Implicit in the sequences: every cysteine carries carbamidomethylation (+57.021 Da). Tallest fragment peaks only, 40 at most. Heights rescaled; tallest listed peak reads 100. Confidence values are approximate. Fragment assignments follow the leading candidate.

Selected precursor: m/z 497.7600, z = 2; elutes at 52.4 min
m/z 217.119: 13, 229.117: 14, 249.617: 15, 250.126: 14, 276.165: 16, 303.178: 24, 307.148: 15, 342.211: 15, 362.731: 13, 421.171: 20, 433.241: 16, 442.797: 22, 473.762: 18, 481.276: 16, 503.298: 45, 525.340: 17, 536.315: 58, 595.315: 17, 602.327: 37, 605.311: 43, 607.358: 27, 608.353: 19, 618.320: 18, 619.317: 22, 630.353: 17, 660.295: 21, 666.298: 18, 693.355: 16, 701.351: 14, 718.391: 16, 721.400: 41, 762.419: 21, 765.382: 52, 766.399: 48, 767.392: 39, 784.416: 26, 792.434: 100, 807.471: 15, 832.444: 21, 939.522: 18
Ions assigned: y7 = 792.43; y4 = 536.32; y6 = 721.40; y5 = 607.36; y2 = 276.17; internal AFIT = 433.24; b7-18 = 701.35
Best match: AMANAFITR, 0.99
Modified residues: none
Precursor error: -1.1 ppm
Explained intensity: 27%
From protein: Serine hydroxymethyltransferase, mitochondrial (shm2, Q10104)
Protein's organism: Schizosaccharomyces pombe
Observed mass: 993.505 Da
Residues the ladder does not order: A1-M2, F6-I7, T8-R9

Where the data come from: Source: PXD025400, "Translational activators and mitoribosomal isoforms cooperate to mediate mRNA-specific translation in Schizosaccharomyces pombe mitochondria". Sample source (organism): Schizosaccharomyces pombe 927. Sample conditions: material: mitochondria; extract: anti-cMyc immunoprecipitate. The protease used was trypsin. Instrument = timsTOF Pro.